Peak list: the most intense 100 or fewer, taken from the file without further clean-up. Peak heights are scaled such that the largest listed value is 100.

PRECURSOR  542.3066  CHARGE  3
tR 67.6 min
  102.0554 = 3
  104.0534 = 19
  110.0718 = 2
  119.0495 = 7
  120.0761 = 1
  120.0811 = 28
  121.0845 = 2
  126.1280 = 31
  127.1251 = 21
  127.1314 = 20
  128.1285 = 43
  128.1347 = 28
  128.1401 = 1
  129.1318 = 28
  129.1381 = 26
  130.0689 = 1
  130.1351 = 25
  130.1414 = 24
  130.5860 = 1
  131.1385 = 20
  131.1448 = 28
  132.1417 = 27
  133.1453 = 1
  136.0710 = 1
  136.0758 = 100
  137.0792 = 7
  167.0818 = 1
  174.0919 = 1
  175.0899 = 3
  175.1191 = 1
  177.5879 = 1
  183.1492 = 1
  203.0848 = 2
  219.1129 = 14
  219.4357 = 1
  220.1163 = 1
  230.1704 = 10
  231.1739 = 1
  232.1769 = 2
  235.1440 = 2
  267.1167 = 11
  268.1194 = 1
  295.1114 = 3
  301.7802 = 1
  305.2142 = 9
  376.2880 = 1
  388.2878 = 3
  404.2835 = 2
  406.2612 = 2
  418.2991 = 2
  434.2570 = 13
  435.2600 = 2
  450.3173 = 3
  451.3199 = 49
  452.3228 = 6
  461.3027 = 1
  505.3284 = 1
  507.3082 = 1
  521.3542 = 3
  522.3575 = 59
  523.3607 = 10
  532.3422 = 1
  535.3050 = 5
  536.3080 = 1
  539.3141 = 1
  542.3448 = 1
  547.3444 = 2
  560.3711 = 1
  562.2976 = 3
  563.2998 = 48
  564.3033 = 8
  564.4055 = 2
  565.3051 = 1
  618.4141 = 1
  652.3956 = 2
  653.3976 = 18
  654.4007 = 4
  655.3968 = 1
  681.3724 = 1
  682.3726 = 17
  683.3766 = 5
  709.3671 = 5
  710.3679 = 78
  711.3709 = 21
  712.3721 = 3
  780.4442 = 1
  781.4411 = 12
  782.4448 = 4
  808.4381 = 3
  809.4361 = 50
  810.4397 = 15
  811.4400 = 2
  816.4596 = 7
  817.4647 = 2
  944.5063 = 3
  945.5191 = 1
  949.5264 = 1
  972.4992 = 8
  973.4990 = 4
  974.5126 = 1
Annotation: 451.32 -> y1 | 522.36 -> y2 | 653.40 -> y3 | 816.46 -> y4 | 434.26 -> b1 | 563.30 -> b2 | 710.37 -> b3 | 809.44 -> b4 | 972.50 -> b5 | 505.33 -> y2-NH3 | 406.26 -> a1 | 535.31 -> a2 | 682.37 -> a3 | 781.44 -> a4 | 944.51 -> a5 | 175.09 -> MA-CO internal | 203.08 -> MA internal | 267.12 -> YM-CO internal | 295.11 -> YM internal | 102.06 -> Imm-E | 104.05 -> Imm-M | 120.08 -> Imm-F | 136.08 -> Imm-Y | 305.21 -> cleaved tag | 126.13 -> reporter ion | 127.13 -> reporter ion | 127.13 -> reporter ion | 128.13 -> reporter ion | 128.13 -> reporter ion | 128.14 -> reporter ion | 129.13 -> reporter ion | 129.14 -> reporter ion | 130.14 -> reporter ion | 130.14 -> reporter ion | 131.14 -> reporter ion | 131.14 -> reporter ion | 132.14 -> reporter ion | 133.15 -> reporter ion | 121.08 -> Imm-F isotope | 137.08 -> Imm-Y isotope | 268.12 -> YM-CO internal isotope | 435.26 -> b1 isotope | 452.32 -> y1 isotope | 523.36 -> y2 isotope | 536.31 -> a2 isotope | 564.30 -> b2 isotope | 565.31 -> b2 2nd isotope | 654.40 -> y3 isotope | 683.38 -> a3 isotope | 711.37 -> b3 isotope | 712.37 -> b3 2nd isotope | 782.44 -> a4 isotope | 810.44 -> b4 isotope | 811.44 -> b4 2nd isotope | 817.46 -> y4 isotope | 973.50 -> b5 isotope
Peptide matches:
1) [TMTpro]-EEFVYMAK[TMTpro]: 0.90
Precursor error: +9.3 ppm
Explained intensity: 91%
Bond coverage: 7 of 7
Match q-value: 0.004
Neutral mass: 1623.898 Da
Order not fixed by the main ion series: none

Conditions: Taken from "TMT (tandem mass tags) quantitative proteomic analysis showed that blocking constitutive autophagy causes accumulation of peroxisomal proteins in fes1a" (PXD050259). Sample: Arabidopsis thaliana. enzyme=trypsin. The peptide ions were fragmented by HCD; the mass spectrometer was Q Exactive HF.